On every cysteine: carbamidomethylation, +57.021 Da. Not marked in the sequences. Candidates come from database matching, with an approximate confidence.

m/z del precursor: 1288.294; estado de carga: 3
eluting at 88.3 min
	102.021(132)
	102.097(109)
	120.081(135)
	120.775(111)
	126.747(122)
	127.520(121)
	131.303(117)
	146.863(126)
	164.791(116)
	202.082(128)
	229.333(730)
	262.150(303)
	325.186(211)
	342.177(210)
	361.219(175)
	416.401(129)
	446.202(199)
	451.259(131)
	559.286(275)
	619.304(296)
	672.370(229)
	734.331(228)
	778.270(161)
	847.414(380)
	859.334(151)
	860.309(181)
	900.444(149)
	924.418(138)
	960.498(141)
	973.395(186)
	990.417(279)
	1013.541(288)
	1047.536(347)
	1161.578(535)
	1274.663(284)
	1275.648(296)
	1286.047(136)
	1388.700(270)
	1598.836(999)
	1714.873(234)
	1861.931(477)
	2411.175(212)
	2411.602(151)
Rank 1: VNSDCDSVLPSNFLLGGNIFDPLNLNSLLDEEVSR (0.90)
Mods: only the fixed ones
Chemical formula: C167H264N44O59S
Cleavages seen: 13 of 34
Annotated peaks: 262.150 (y2), 361.219 (y3), 619.304 (y5), 734.331 (y6), 847.414 (y7), 960.498 (y8), 1047.536 (y9), 1161.578 (y10), 1274.663 (y11), 1388.700 (y12), 1598.836 (y14), 778.270 (b7), 990.417 (b9), 860.309 (b8-17), 973.395 (b9-17), 202.082 (internal-NS), 325.186 (internal-PLN), 342.177 (internal-NLN), 446.202 (internal-PSNF), 559.286 (internal-PSNFL), 672.370 (internal-PSNFLL), 120.081 (imm. F)

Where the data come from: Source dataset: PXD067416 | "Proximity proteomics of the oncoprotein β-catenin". This one is from Homo sapiens. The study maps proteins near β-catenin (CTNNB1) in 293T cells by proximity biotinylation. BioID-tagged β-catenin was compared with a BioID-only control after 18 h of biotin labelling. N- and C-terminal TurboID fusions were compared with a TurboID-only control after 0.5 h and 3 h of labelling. Recorded for this sample: strain: HEK293T; material: cells, streptavidin pull-down of biotinylated proteins; treatment: biotin; dose: 500 µM biotin; time: 0.5 h biotin labelling; medium: DMEM with 10% fetal bovine serum. Enzyme used for proteolysis: trypsin. For these measurements the instrument was LTQ Orbitrap Velos and fragmentation was done by HCD.